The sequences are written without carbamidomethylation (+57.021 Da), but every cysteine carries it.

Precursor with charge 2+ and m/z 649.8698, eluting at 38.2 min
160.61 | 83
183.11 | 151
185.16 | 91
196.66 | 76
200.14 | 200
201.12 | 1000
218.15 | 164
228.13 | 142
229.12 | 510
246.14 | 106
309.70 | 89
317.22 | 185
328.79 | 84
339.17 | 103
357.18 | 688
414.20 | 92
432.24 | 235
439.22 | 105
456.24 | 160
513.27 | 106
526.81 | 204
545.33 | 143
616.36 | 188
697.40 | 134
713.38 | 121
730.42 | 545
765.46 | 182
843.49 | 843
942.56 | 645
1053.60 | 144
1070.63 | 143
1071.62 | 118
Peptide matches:
- DLQVLNALDVAK (99%)
PTMs: none
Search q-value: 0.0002
Source protein: Phospate transporter (LOC107828779, Q9ST22)
Position in protein: 4-15
Stretches of unproven order: D1-L2, A11-K12
Fragment assignments:
201.12	a2
843.49	y8
357.18	b3
942.56	y9
730.42	y7
229.12	b2
432.24	y4
526.81	y10-18^2
200.14	y2-18
616.36	y6
317.22	y3
218.15	y2
456.24	b4
1053.60	y10-17
545.33	y5
1070.63	y10
228.13	int. QV
713.38	y7-17
439.22	b4-17
339.17	b3-18
414.20	int. NALD

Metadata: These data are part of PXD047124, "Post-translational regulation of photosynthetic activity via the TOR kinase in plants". This one is from Nicotiana benthamiana. Sample details: material: leaf; treatment: biotin labelling; extract: streptavidin enrichment of biotinylated proteins. Digestion of the proteins employed trypsin. Acquired on Q Exactive with HCD.